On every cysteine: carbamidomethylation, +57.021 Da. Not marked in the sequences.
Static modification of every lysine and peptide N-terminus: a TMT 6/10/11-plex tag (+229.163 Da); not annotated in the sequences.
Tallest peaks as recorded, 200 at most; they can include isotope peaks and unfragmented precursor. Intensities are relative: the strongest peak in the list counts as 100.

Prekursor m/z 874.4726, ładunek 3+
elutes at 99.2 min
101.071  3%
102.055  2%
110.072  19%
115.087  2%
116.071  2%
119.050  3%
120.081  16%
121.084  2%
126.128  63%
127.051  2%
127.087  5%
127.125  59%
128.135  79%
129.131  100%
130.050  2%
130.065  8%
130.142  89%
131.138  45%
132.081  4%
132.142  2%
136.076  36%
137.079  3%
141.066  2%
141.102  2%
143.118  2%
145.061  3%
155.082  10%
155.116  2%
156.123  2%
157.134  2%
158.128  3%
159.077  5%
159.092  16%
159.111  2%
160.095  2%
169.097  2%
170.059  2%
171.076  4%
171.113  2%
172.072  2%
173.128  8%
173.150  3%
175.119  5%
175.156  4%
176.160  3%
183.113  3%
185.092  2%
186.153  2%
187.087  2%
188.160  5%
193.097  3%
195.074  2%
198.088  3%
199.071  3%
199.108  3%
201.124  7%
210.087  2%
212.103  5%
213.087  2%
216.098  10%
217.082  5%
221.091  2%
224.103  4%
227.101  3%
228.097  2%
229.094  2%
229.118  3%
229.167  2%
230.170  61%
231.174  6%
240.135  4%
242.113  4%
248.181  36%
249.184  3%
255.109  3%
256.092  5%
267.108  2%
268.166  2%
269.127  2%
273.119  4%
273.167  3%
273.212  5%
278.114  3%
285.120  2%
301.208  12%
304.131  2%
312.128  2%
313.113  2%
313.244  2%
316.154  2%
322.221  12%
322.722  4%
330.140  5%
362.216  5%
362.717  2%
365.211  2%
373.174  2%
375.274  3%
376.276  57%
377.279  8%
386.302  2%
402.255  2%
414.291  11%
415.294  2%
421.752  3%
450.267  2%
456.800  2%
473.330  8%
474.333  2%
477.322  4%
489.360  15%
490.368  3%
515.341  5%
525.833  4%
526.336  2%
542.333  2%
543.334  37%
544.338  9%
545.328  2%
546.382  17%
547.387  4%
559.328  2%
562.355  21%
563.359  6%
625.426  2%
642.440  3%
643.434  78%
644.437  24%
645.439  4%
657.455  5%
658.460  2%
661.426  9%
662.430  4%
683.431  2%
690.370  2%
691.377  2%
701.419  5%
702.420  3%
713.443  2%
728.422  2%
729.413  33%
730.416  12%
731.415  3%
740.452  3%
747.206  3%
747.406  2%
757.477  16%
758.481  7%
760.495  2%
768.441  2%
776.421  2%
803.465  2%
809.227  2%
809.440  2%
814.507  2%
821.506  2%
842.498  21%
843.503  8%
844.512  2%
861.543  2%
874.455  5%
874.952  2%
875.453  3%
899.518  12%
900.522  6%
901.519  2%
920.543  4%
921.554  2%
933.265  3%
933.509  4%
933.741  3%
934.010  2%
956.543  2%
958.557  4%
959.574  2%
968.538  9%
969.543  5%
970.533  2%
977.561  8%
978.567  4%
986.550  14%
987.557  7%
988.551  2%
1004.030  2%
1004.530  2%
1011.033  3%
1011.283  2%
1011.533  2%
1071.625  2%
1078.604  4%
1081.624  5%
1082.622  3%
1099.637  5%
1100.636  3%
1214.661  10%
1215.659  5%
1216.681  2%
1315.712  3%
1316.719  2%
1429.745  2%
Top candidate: ALEWLGSIDTGGNTGYNPGLK
Match confidence: 99%
PTMs: only the fixed ones; Molecular formula: C112[13C]8H187N27[15N]2O36; Calculated mass: 2620.3903 Da; Explained intensity: 77%; Measured neutral mass: 2620.396 Da; Stretches of unproven order: none
Fragment assignments: 129.131: reporter | 130.142: reporter | 128.135: reporter | 643.434: y4 | 126.128: reporter | 230.170: cleaved tag | 127.125: reporter | 376.276: y1 | 131.138: reporter | 543.334: b3 | 136.076: imm. Y | 729.413: b4 | 644.437: y4 iso1 | 842.498: b5 | 546.382: y3 | 159.092: imm. W | 757.477: y5 | 489.360: y2 | 986.550: b7 | 730.416: b4 iso1 | 301.208: b1 | 899.518: b6 | 322.221: y4++ | 414.291: b2 | 155.082: internal-PG | 1214.661: b9 | 216.098: internal-NT | 544.338: b3 iso1 | 968.538: b7-H2O | 173.128: internal-SI-CO | 977.561: y7 | 843.503: b5 iso1 | 377.279: y1 iso1 | 987.557: b7 iso1 | 758.481: y5 iso1 | 201.124: internal-SI | 900.522: b6 iso1 | 231.174: cleaved tag iso1 | 701.419: a4 | 273.212: a1 | 1081.624: b8-H2O | 217.082: internal-DT | 1215.659: b9 iso1 | 159.077: internal-TG | 1099.637: b8 | 212.103: internal-NP | 127.087: internal-PG-CO | 515.341: a3 | 330.140: internal-TGGN | 969.543: b7-H2O iso1 | 978.567: y7 iso1 | 645.439: y4 iso2 | 920.543: y6 | 273.119: internal-GNT | 547.387: y3 iso1 | 322.722: y4++ iso1 | 958.557: a7 | 1078.604: y8 | 278.114: internal-YN | 193.097: internal-GY-CO | 229.118: internal-ID | 198.088: internal-NT-H2O | 1100.636: b8 iso1 | 255.109: internal-GNT-H2O | 183.113: internal-SI-H2O | 1315.712: b10 | 137.079: imm. Y iso1 | 490.368: y2 iso1 | 199.071: internal-DT-H2O | 1082.622: b8-H2O iso1 | 740.452: y5-NH3 | 145.061: internal-GS | 731.415: b4 iso2 | 702.420: a4 iso1 | 373.174: internal-GSID | 221.091: internal-GY | 229.094: internal-GGN | 988.551: b7 iso2 | 102.055: imm. E | 172.072: internal-GN | 1429.745: b12 | 171.113: internal-LG | 141.066: internal-TG-H2O | 132.142: reporter iso1 | 625.426: y4-H2O | 844.512: b5 iso2 | 269.127: internal-NPG | 143.118: internal-LG-CO | 921.554: y6 iso1 | 814.507: a5 | 127.051: internal-GS-H2O | 901.519: b6 iso2 | 415.294: b2 iso1 | 1316.719: b10 iso1 | 268.166: internal-PGL | 160.095: imm. W iso1

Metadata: Sample from Bos taurus. Peptides were produced with trypsin as the protease. Instrument: Q Exactive.